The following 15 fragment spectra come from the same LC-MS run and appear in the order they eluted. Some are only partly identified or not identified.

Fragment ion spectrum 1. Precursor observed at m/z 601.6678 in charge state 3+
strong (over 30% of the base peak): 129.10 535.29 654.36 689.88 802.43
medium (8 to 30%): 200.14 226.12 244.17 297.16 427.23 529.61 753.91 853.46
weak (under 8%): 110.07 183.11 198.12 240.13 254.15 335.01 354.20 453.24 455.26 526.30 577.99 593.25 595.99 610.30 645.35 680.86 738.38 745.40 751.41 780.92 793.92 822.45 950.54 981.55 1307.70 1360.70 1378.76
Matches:
- AKPQAPTQKPQQQQPK, 90%
Precursor error: +0.9 ppm | Share of listed intensity explained: 91% | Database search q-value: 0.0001 | Protein: Nucleoplasmin-like domain-containing protein (POCTA_138.1.T0220391, A0A8S1TFW8) | Stretches of unproven order: P6-Q8, P10-Q14, P15-K16
Identified fragments: [(535.29, "y14^3"), (802.43, "y14^2"), (689.88, "y12^2"), (129.10, "y1-18"), (654.36, "y11^2"), (853.46, "y7"), (297.16, "int PQA"), (226.12, "int PQ"), (427.23, "y7^2"), (753.91, "y13^2"), (200.14, "b2"), (244.17, "y2"), (577.99, "y15^3"), (745.40, "y13-17^2"), (1307.70, "y11"), (793.92, "y14-17^2"), (981.55, "y8"), (455.26, "int PTQK"), (822.45, "b8"), (198.12, "int PQ-28"), (1378.76, "y12"), (183.11, "b2-17"), (645.35, "y11-18^2"), (595.99, "prec-17^3"), (950.54, "b9"), (240.13, "b5-17^2")]

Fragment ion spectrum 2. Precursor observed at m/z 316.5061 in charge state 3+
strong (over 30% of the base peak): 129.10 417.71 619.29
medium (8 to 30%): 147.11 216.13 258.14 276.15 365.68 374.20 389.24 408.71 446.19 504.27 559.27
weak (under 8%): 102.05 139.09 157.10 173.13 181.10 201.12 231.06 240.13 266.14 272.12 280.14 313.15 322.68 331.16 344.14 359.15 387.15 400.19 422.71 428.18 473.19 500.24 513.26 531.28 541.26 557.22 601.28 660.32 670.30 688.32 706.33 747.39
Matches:
- LSKDDIEK, 99%
Precursor error: -0.7 ppm | Share of listed intensity explained: 92% | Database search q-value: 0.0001 | Stretches of unproven order: none
Identified fragments: [(417.71, "y7^2"), (619.29, "y5"), (129.10, "y1-18"), (374.20, "y6^2"), (147.11, "y1"), (258.14, "y2-18"), (276.15, "y2"), (446.19, "int SKDD"), (365.68, "y6-17^2"), (389.24, "y3"), (216.13, "int SK"), (559.27, "b5"), (408.71, "y7-18^2"), (504.27, "y4"), (344.14, "int DDI"), (531.28, "a5"), (331.16, "int SKD"), (601.28, "y5-18"), (747.39, "y6"), (473.19, "int DDIE"), (102.05, "imm(E)"), (541.26, "b5-18"), (359.15, "int KDD"), (280.14, "b5^2"), (313.15, "int SKD-18"), (201.12, "b2"), (231.06, "int DD"), (173.13, "a2")]

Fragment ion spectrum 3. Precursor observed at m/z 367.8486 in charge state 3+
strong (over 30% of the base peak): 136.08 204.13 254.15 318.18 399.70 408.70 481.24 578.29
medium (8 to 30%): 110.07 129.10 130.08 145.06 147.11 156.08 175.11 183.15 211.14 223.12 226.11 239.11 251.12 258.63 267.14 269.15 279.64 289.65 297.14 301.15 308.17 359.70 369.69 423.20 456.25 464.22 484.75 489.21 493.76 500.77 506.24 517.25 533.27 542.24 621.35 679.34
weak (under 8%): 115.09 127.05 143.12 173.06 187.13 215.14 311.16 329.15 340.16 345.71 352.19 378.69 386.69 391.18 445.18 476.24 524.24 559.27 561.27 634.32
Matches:
- DGIHTPYNGK, 99%
Precursor error: -1.0 ppm | Share of listed intensity explained: 58% | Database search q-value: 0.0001 | Stretches of unproven order: none
Identified fragments: [(318.18, "y3"), (136.08, "imm(Y)"), (578.29, "y5"), (399.70, "y7-18^2"), (408.70, "y7^2"), (204.13, "y2"), (481.24, "y4"), (301.15, "y3-17"), (679.34, "y6"), (110.07, "imm(H)"), (493.76, "y9^2"), (456.25, "y8-18^2"), (484.75, "y9-18^2"), (289.65, "y5^2"), (129.10, "y1-18"), (239.11, "int HT"), (308.17, "int GIH"), (147.11, "y1"), (145.06, "a2"), (506.24, "b5-18"), (423.20, "b4"), (561.27, "y5-17"), (524.24, "b5"), (173.06, "b2")]

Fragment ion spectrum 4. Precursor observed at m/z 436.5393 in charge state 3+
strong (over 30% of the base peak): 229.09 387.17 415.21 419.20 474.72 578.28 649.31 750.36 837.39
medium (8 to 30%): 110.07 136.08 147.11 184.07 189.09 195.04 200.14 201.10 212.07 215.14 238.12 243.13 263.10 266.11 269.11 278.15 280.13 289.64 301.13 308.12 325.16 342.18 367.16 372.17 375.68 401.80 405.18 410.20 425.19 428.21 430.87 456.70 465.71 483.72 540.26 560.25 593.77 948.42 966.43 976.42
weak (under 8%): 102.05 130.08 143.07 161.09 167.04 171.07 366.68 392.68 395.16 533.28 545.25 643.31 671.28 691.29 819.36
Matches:
- NNLESTAYHMK, 99%
Precursor error: -1.2 ppm | Share of listed intensity explained: 69% | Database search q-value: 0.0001 | Stretches of unproven order: none
Identified fragments: [(474.72, "y8-18^2"), (419.20, "y7^2"), (837.39, "y7"), (649.31, "y5"), (578.28, "y4"), (415.21, "y3"), (229.09, "b2"), (750.36, "y6"), (966.43, "y8"), (375.68, "y6^2"), (278.15, "y2"), (212.07, "b2-17"), (215.14, "int LE-28"), (483.72, "y8^2"), (243.13, "int LE"), (325.16, "y5^2"), (410.20, "y7-18^2"), (147.11, "y1"), (189.09, "int ST"), (948.42, "y8-18"), (342.18, "b3"), (540.26, "y9^2"), (301.13, "int YH"), (136.08, "imm(Y)"), (430.87, "prec-17^3"), (289.64, "y4^2"), (201.10, "a2"), (110.07, "imm(H)"), (372.17, "int AYH"), (269.11, "int HM"), (102.05, "imm(E)"), (161.09, "int ST-28"), (366.68, "y6-18^2")]

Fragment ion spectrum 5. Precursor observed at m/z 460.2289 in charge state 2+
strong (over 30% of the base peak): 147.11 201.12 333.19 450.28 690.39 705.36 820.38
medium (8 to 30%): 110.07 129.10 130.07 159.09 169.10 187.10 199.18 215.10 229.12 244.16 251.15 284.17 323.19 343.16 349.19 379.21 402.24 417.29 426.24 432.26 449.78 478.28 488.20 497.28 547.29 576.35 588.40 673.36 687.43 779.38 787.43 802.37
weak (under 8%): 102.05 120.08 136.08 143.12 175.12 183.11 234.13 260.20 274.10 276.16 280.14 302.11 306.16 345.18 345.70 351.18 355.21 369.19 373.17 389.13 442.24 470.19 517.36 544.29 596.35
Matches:
- VDGTDVWK, 99%
Precursor error: -1.6 ppm | Share of listed intensity explained: 35% | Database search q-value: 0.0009 | Stretches of unproven order: G3-T4
Identified fragments: [(820.38, "y7"), (705.36, "y6"), (333.19, "y2"), (147.11, "y1"), (187.10, "a2"), (215.10, "b2"), (802.37, "y7-18"), (159.09, "imm(W)"), (488.20, "b5"), (432.26, "y3"), (547.29, "y4"), (373.17, "b4"), (470.19, "b5-18"), (274.10, "int DGT"), (345.18, "a4")]

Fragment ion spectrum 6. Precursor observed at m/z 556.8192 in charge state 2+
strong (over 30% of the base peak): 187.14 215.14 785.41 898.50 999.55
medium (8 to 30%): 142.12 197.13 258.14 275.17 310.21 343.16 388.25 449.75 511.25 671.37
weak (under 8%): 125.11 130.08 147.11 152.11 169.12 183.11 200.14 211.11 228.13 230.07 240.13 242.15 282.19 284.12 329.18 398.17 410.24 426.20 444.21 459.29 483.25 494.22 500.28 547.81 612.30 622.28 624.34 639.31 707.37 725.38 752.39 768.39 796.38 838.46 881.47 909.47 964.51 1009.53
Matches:
- LTINDPAIQK, 99%
Precursor error: +0.1 ppm | Share of listed intensity explained: 86% | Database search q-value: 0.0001 | Stretches of unproven order: D5-P6
Identified fragments: [(785.41, "y7"), (898.50, "y8"), (187.14, "a2"), (215.14, "b2"), (999.55, "y9"), (671.37, "y6"), (275.17, "y2"), (310.21, "b3-18"), (197.13, "b2-18"), (388.25, "y3"), (258.14, "y2-17"), (343.16, "int IND"), (449.75, "y8^2"), (768.39, "y7-17"), (410.24, "int PAIQ"), (228.13, "int IN"), (147.11, "y1"), (725.38, "b7"), (881.47, "y8-17"), (398.17, "int NDPA"), (547.81, "prec-18^2"), (444.21, "int TIND"), (459.29, "y4"), (707.37, "b7-18"), (329.18, "int TIN"), (284.12, "int DPA"), (500.28, "y9^2"), (130.08, "y1-17"), (230.07, "int ND"), (200.14, "int IN-28"), (242.15, "int IQ"), (838.46, "b8")]

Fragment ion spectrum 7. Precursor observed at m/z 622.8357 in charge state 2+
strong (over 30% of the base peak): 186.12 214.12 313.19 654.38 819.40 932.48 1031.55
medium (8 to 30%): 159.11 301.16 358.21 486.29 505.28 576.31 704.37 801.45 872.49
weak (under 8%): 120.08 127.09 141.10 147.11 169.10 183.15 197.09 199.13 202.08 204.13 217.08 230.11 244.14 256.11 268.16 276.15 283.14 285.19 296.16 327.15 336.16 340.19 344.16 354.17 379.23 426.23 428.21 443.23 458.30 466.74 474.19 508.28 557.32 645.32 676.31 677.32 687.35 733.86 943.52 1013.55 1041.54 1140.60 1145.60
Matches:
- NVVIDQAFGGPK, 99%
Precursor error: +0.6 ppm | Share of listed intensity explained: 68% | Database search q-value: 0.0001 | Stretches of unproven order: N1-V2, G9-P11
Identified fragments: [(1031.55, "y10"), (932.48, "y9"), (186.12, "a2"), (214.12, "b2"), (819.40, "y8"), (313.19, "b3"), (704.37, "y7"), (505.28, "y5"), (358.21, "y4"), (576.31, "y6"), (687.35, "y7-17"), (197.09, "b2-17"), (296.16, "b3-17"), (285.19, "a3"), (1013.55, "y10-18"), (466.74, "y9^2"), (147.11, "y1"), (120.08, "imm(F)")]

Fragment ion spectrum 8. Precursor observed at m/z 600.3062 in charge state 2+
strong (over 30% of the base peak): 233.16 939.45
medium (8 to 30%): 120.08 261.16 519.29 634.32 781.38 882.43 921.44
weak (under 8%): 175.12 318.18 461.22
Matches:
- FLGTFDSASVR, 99%
Precursor error: -0.3 ppm | Share of listed intensity explained: 100% | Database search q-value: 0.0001 | Stretches of unproven order: F1-L2, S7-V10
Identified fragments: [(939.45, "y9"), (233.16, "a2"), (120.08, "imm(F)"), (781.38, "y7"), (634.32, "y6"), (261.16, "b2"), (519.29, "y5"), (882.43, "y8"), (921.44, "y9-18"), (318.18, "b3"), (461.22, "y9-18^2"), (175.12, "y1")]

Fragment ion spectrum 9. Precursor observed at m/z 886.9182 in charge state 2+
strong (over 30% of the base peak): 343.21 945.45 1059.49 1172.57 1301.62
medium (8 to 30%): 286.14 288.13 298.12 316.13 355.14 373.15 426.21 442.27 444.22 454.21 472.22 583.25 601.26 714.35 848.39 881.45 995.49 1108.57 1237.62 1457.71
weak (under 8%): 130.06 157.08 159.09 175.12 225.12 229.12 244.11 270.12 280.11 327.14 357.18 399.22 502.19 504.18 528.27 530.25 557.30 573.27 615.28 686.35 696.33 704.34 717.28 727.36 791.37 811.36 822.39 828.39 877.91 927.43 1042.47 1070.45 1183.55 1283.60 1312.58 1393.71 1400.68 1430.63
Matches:
- EWGVEINPGSM(ox)DVPAR, 99%
Precursor error: +1.1 ppm | Share of listed intensity explained: 91% | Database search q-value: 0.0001 | Stretches of unproven order: P14-A15
Identified fragments: [(945.45, "y9"), (1059.49, "y10"), (1301.62, "y12"), (343.21, "y3"), (1172.57, "y11"), (881.45, "y9-64"), (454.21, "b4-18"), (373.15, "b3"), (995.49, "y10-64"), (583.25, "b5-18"), (1457.71, "y14"), (601.26, "b5"), (472.22, "b4"), (355.14, "b3-18"), (298.12, "b2-18"), (1237.62, "y12-64"), (288.13, "a2"), (286.14, "int GVE"), (442.27, "y4"), (316.13, "b2"), (714.35, "b6"), (444.22, "a4"), (1108.57, "y11-64"), (848.39, "y8"), (828.39, "b7"), (1393.71, "y14-64"), (530.25, "y10^2"), (686.35, "a6"), (557.30, "y5"), (1400.68, "y13"), (791.37, "y7"), (399.22, "int GVEI"), (696.33, "b6-18"), (1283.60, "y12-18"), (573.27, "a5"), (811.36, "b7-17"), (229.12, "int VE"), (357.18, "int EIN"), (1042.47, "y10-17"), (704.34, "y6"), (175.12, "y1"), (877.91, "prec-18^2"), (504.18, "int PGSM(ox)D"), (244.11, "int WG"), (927.43, "y9-18"), (1430.63, "b13"), (822.39, "y15^2"), (159.09, "imm(W)")]

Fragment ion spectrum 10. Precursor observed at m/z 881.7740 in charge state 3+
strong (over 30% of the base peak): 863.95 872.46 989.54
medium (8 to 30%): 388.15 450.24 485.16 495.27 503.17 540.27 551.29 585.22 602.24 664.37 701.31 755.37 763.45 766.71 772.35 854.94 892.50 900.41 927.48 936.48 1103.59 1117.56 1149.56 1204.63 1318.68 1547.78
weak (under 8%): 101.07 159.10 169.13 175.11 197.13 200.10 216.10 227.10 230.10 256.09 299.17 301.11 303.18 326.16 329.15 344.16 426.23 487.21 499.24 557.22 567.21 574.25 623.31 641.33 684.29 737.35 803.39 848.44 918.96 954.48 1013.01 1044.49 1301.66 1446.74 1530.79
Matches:
- DSANDVVAQPVTQNTNPEVITFQR, 99%
Precursor error: +2.5 ppm | Share of listed intensity explained: 75% | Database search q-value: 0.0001 | Stretches of unproven order: D1-N4, P10-V11, T21-F22, Q23-R24
Identified fragments: [(989.54, "y8"), (872.46, "y15^2"), (863.95, "y15-17^2"), (495.27, "y8^2"), (602.24, "b6"), (664.37, "y5"), (551.29, "y4"), (1103.59, "y9"), (503.17, "b5"), (701.31, "b7"), (900.41, "b9"), (763.45, "y6"), (1204.63, "y10"), (927.48, "y16-18^2"), (1318.68, "y11"), (585.22, "b6-17"), (1547.78, "y13"), (772.35, "b8"), (936.48, "y16^2"), (485.16, "b5-18"), (388.15, "b4"), (892.50, "y7"), (684.29, "b7-17"), (344.16, "int TQN"), (641.33, "int PVTQNT"), (426.23, "int QPVT"), (256.09, "b3-18"), (574.25, "a6"), (1446.74, "y12"), (329.15, "int NDV"), (216.10, "int NT"), (227.10, "int PE"), (101.07, "imm(Q)"), (303.18, "y2"), (301.11, "int AND")]

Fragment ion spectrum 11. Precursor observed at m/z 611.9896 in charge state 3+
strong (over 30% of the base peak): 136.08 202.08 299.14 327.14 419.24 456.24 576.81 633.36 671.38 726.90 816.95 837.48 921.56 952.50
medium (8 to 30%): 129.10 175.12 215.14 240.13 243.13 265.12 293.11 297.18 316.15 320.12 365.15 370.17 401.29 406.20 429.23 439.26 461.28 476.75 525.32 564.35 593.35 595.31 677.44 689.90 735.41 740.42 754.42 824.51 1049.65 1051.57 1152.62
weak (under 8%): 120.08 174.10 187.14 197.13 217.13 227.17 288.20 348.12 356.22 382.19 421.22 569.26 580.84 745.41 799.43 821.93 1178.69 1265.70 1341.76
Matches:
- SNYQYEKPFLYLLR, 99%
Precursor error: +0.5 ppm | Share of listed intensity explained: 35% | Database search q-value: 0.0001 | Stretches of unproven order: S1-N2
Identified fragments: [(136.08, "imm(Y)"), (921.56, "y7"), (671.38, "y10^2"), (202.08, "b2"), (816.95, "y12^2"), (726.90, "y11-17^2"), (735.41, "y11^2"), (564.35, "y4"), (525.32, "y8^2"), (365.15, "b3"), (677.44, "y5"), (461.28, "y7^2"), (824.51, "y6"), (175.12, "y1"), (1049.65, "y8"), (401.29, "y3"), (1178.69, "y9"), (1341.76, "y10"), (348.12, "b3-17"), (288.20, "y2"), (120.08, "imm(F)"), (580.84, "y9-18^2")]

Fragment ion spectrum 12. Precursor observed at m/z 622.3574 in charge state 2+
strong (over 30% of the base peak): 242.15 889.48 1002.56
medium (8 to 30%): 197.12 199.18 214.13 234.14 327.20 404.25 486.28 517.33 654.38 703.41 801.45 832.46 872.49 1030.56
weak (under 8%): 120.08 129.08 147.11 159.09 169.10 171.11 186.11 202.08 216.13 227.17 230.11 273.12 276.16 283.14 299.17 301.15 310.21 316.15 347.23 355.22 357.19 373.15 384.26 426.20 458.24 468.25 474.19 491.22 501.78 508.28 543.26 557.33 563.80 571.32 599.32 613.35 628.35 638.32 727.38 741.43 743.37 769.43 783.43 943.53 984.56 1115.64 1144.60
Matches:
- GALLGEWIGISK, 99%
Precursor error: +2.4 ppm | Share of listed intensity explained: 58% | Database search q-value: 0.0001 | Stretches of unproven order: G1-A2
Identified fragments: [(889.48, "y8"), (242.15, "b3"), (1002.56, "y9"), (404.25, "y4"), (703.41, "y6"), (234.14, "y2"), (832.46, "y7"), (517.33, "y5"), (373.15, "int GEW"), (613.35, "prec-18^2"), (347.23, "y3"), (1115.64, "y10"), (501.78, "y9^2"), (727.38, "b7"), (147.11, "y1"), (216.13, "y2-18"), (171.11, "int LG"), (984.56, "y9-18")]

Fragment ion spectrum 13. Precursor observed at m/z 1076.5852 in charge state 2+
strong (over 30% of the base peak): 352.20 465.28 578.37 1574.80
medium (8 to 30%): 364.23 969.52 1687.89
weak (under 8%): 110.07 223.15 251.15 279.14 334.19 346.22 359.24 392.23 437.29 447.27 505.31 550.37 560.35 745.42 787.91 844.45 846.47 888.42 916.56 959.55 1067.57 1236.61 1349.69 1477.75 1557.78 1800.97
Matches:
- TIHLIPQLC(mmts)QLTGLTDAIR, 99%
Precursor error: +0.7 ppm | Share of listed intensity explained: 96% | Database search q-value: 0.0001 | Stretches of unproven order: T1-I2, C9-Q10, G13-D16, A17-R19
Identified fragments: [(1574.80, "y14"), (465.28, "b4"), (578.37, "b5"), (352.20, "b3"), (969.52, "y17^2"), (1687.89, "y15"), (364.23, "int IHL"), (251.15, "int IH"), (550.37, "a5"), (437.29, "a4"), (1800.97, "y16"), (1236.61, "y11"), (560.35, "b5-18"), (359.24, "y3"), (787.91, "y14^2"), (110.07, "imm(H)"), (1349.69, "y12"), (1557.78, "y14-17"), (846.47, "y8"), (1477.75, "y13"), (1067.57, "prec-18^2"), (844.45, "y15^2"), (334.19, "b3-18"), (745.42, "y7"), (959.55, "y9"), (223.15, "int IH-28"), (916.56, "b8")]

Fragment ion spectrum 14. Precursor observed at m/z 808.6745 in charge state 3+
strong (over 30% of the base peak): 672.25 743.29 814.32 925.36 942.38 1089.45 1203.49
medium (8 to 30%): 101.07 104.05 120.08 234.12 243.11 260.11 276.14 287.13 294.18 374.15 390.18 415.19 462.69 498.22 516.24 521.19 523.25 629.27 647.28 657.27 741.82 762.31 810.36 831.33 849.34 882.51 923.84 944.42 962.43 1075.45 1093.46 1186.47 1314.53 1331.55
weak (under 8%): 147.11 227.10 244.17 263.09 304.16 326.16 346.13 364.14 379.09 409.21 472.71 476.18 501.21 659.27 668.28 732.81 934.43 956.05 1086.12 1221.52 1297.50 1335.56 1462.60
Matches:
- TGQQTMDSLMQNFQAAC(mmts)NDFK, 99%
Precursor error: +0.1 ppm | Share of listed intensity explained: 80% | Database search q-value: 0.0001 | Stretches of unproven order: T1-Q3
Identified fragments: [(814.32, "y7"), (942.38, "y8"), (743.29, "y6"), (672.25, "y5"), (1089.45, "y9"), (1203.49, "y10"), (925.36, "y8-17"), (962.43, "b9"), (944.42, "b9-18"), (120.08, "imm(F)"), (294.18, "y2"), (849.34, "b8"), (104.05, "imm(M)"), (831.33, "b8-18"), (415.19, "b4"), (287.13, "b3"), (260.11, "int MQ"), (762.31, "b7"), (101.07, "imm(Q)"), (243.11, "int QN"), (1093.46, "b10"), (1314.53, "y11-17"), (1331.55, "y11"), (523.25, "y4"), (1186.47, "y10-17"), (390.18, "int QNF"), (374.15, "int MQN"), (657.27, "y11-18^2"), (516.24, "b5"), (1075.45, "b10-18"), (462.69, "y8-18^2"), (647.28, "b6"), (629.27, "b6-18"), (1221.52, "b11"), (409.21, "y3"), (1335.56, "b12"), (147.11, "y1"), (1462.60, "y12"), (476.18, "int QTMD"), (934.43, "a9")]

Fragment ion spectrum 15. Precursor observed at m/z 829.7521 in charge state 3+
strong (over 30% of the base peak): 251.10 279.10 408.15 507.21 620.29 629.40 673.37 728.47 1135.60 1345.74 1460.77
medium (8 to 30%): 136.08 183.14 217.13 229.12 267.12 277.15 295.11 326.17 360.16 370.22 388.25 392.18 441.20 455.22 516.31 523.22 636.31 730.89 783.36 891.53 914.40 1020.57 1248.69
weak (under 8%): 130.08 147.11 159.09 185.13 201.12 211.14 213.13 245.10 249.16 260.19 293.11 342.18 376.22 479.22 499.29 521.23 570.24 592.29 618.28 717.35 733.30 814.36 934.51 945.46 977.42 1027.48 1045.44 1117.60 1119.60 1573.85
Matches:
- DYEVIYMIDPIDEYVIQQLK, 50%
- DYEVLYMIDPIDEYVIQQLK, 50%
The sequence fits with Ile and with Leu.
Identified fragments, taking the likeliest candidate: [(1135.60, "y9"), (507.21, "b4"), (251.10, "a2"), (1345.74, "y11"), (673.37, "y11^2"), (629.40, "y5"), (279.10, "b2"), (620.29, "b5"), (728.47, "y6"), (1460.77, "y12"), (891.53, "y7"), (783.36, "b6"), (516.31, "y4"), (136.08, "imm(Y)"), (1020.57, "y8"), (326.17, "int IDP"), (914.40, "b7"), (295.11, "int YM"), (523.22, "int YMID"), (360.16, "int MID"), (277.15, "int IY"), (388.25, "y3"), (267.12, "int YM-28"), (1248.69, "y10"), (229.12, "int EV"), (730.89, "y12^2"), (392.18, "int YEV"), (441.20, "int DPID"), (499.29, "y4-17"), (1027.48, "b8"), (1573.85, "y13"), (147.11, "y1"), (717.35, "int PIDEYV"), (618.28, "int PIDEY"), (293.11, "int YE"), (260.19, "y2"), (376.22, "int VIY"), (249.16, "int IY-28"), (211.14, "int PI"), (201.12, "int EV-28"), (1117.60, "y9-18")]

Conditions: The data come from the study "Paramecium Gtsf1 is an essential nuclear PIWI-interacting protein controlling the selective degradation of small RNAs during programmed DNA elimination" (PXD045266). organism=Paramecium triaurelia. Anti-FLAG M2 agarose IP of whole-cell lysates; on-bead TCEP/MMTS reduction-alkylation and trypsin digestion; nano-LC RP-18 (0-35% ACN, 160 min) on an Orbitrap Elite with data-dependent MS/MS; label-free quantification. Conditions of this sample: strain: 51; material: whole cells; time: about 1.5 h before onset of autogamy; extract: anti-FLAG immunoprecipitation. For digestion, trypsin was used. Instrument for these spectra: LTQ Orbitrap Elite.